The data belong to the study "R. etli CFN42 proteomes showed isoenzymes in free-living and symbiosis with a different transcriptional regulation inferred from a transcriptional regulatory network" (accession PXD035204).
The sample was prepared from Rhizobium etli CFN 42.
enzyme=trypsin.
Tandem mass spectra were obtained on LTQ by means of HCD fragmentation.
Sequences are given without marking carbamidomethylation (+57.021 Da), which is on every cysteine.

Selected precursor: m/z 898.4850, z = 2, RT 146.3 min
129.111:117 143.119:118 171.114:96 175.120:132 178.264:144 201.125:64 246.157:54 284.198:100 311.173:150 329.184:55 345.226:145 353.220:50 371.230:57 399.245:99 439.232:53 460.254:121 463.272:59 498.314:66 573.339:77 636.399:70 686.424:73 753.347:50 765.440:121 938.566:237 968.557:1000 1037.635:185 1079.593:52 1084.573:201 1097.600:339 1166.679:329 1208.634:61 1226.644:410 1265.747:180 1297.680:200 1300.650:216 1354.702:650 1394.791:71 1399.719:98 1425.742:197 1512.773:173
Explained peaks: 175.120 y1+ +R, 246.157 y2+ +A, 345.226 y3+ +V, 460.254 y4+ +D, 573.339 y5+ +I, 686.424 y6+ +L, 968.557 y9+ +PNA, 1097.600 y10+ +E, 1226.644 y11+ +E, 1297.680 y12+ +A, 1354.702 y13+ +G, 1425.742 y14+ +A, 1512.773 y15+ +S, 171.114 b2+ +GI, 284.198 b3+ +L, 371.230 b4+ +S, 1079.593 y10-H2O+, 1208.634 y11-H2O+, 353.220 b4-H2O+, 143.119 a2+, 201.125 int(LS), 329.184 int(LSAG)
Match: GILSAGAEEPNALIDVAR, probability 99%
Calculated mass: 1794.9476 Da; Mass error: +4.4 ppm; Bonds covered: 14 of 17; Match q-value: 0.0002; Protein: Sarcosine oxidase alpha subunit protein (soxAch, Q2K480); Location: 59-76; Protein's organism: Rhizobium etli; Neutral mass: 1794.955 Da